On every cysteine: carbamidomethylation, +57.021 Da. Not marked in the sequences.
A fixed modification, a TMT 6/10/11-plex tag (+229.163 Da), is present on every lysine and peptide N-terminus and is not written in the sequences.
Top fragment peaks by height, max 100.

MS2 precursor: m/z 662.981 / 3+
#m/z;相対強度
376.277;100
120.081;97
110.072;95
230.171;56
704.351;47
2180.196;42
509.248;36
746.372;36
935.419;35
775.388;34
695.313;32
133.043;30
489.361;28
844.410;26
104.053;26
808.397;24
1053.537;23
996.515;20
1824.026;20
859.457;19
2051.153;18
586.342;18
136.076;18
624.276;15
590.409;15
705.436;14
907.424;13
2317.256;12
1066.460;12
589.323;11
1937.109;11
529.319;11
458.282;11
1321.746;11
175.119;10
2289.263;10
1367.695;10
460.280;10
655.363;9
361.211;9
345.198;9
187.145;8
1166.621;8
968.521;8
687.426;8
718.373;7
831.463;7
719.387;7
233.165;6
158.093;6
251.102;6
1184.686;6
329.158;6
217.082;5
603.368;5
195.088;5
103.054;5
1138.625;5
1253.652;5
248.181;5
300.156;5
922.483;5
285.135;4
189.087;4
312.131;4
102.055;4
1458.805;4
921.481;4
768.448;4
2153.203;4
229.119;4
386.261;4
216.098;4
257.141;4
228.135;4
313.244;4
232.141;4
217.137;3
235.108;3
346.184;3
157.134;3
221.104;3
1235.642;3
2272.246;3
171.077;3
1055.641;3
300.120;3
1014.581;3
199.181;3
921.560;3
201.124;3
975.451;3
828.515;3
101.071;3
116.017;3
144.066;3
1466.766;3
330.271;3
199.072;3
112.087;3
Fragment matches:
230.171: tag ion
704.351: b4
509.248: y4
935.419: b6
775.388: b5
695.313: y6
133.043: C(cam) immonium
104.053: M immonium
808.397: y7
136.076: Y immonium
624.276: y5
907.424: a6
1066.460: b7
589.323: b3
175.119: y1
460.280: b2
361.211: b1
158.093: y1-NH3
329.158: y3-NH3
300.156: LAD internal
922.483: y8 iso1
102.055: E immonium
921.481: y8
232.141: y2
346.184: y3
112.087: R-NH3 immonium
Proposed peptide: MVEDACMLLADYNGR [confident, 99%]
Mods: only the fixed ones
Intensity explained: 34%
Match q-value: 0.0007
Protein: Regulation of nuclear pre-mRNA domain-containing protein 1A (RPRD1A, Q96P16)
Observed mass: 1985.921 Da
Stretches of unproven order: none

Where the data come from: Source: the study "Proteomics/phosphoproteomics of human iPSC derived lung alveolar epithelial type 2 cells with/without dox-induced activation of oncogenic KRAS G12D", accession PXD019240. The sample was prepared from Homo sapiens. Sample conditions: strain: iPSC line with NKX2-1 GFP and SFTPC tdTomato reporters; material: iPSC-derived alveolar epithelial type 2 cells; genotype: doxycycline-inducible KRAS G12D in AAVS1; extract: whole proteome; tmt mix: doxycycline vs vehicle. Protease: trypsin. Spectra from Q Exactive HF-X. Charge deconvolution was applied to those fragments whose charge was readable.